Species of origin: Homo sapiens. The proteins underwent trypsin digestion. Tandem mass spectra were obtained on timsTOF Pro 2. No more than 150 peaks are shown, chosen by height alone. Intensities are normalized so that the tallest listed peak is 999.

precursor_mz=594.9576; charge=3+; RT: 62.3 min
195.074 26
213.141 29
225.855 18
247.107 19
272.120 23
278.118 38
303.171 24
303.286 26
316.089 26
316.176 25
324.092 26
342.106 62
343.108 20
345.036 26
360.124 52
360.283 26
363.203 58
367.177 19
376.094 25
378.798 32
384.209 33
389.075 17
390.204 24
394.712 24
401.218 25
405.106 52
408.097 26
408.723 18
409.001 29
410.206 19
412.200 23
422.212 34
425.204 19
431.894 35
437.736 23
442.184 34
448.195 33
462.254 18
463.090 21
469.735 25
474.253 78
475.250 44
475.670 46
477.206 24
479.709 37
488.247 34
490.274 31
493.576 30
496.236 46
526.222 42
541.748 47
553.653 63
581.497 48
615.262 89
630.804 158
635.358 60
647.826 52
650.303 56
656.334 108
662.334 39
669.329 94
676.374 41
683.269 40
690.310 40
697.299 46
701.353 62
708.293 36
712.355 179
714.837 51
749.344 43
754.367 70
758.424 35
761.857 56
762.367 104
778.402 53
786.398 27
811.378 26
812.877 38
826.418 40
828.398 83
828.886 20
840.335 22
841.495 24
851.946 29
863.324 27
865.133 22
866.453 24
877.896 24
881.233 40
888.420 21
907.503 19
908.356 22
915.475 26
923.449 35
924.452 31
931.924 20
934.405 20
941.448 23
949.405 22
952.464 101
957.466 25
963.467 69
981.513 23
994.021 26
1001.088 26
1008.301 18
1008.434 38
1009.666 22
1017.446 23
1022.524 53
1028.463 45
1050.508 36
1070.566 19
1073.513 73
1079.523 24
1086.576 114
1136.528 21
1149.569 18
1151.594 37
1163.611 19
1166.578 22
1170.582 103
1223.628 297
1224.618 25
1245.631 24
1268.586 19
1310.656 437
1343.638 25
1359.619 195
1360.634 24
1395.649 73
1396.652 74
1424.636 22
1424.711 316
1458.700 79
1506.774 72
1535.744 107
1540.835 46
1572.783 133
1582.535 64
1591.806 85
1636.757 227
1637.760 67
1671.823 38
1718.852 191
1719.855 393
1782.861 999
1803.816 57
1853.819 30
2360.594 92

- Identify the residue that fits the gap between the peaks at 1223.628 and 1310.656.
  The match is serine (S): gap 87.028, residue mass 87.032.

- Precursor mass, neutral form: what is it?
  First m/z − 1.00728, then × 3: 1781.851 Da.

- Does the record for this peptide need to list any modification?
  Modified: yes (cyclisation to pyroglutamate on the N-terminus and oxidation on M3).

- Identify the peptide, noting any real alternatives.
  [Gln->pyro-Glu]-QTM[Oxidation]LSHYRPFYVNK, 0.99

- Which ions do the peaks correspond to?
  195.074 b(2)-18 | 342.106 b(3)-18 | 343.108 b(3)-18 isotope | 360.124 b(3) | 384.209 y(6)^2+ | 462.254 y(7)^2+ | 630.804 b(10)^2+ | 697.299 b(6) | 761.857 b(12)^2+ | 952.464 b(8)-64 | 1086.576 y(8) | 1223.628 y(9) | 1310.656 y(10) | 1636.757 b(13) | 1637.760 b(13) isotope | 1671.823 y(13) | 1782.861 p